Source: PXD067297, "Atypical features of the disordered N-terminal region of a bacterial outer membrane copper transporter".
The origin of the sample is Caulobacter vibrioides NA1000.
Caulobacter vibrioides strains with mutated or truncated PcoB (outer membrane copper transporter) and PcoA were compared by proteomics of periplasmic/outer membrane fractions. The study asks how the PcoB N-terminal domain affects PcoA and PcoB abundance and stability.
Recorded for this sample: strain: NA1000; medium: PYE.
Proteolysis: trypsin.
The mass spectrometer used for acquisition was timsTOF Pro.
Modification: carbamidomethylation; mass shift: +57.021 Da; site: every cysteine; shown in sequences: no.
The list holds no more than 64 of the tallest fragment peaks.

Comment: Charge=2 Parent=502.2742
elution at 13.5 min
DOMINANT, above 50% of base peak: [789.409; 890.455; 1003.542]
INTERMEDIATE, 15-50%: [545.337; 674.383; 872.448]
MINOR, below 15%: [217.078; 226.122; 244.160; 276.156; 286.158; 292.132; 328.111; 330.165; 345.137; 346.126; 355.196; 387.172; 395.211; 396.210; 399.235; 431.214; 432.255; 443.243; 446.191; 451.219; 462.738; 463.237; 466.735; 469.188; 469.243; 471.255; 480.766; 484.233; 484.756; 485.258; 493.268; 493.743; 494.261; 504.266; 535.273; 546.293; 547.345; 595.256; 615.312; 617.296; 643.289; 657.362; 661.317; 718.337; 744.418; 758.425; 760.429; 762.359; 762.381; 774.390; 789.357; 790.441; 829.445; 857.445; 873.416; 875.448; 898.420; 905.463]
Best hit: LTDELREK
Reliability: firm, 99%
Mods: none
Molecular formula: C42H74N12O16
Monoisotopic mass: 1002.5346 Da
Precursor error: -0.7 ppm
Share of listed intensity explained: 70%
Cleavages seen: 7 of 7
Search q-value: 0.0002
Source protein: Peptidase, M16 family (CCNA_02721, A0A0H3CCX1)
Residues: 831-838
Protein's organism: Caulobacter vibrioides
Observed mass: 1002.534 Da
Order not fixed by the main ion series: none
Assigned peaks:
* 276.156 = y2+
* 432.255 = y3+
* 545.337 = y4+
* 674.383 = y5+
* 789.409 = y6+
* 395.211 = y6++
* 890.455 = y7+
* 330.165 = b3+
* 857.445 = b7+
* 657.362 = y5-NH3+
* 872.448 = y7-H2O+
* 829.445 = a7+
* 493.268 = parent-H2O++
* 1003.542 = parent+
* 328.111 = internal-TDE-H2O
* 346.126 = internal-TDE
* 399.235 = internal-ELR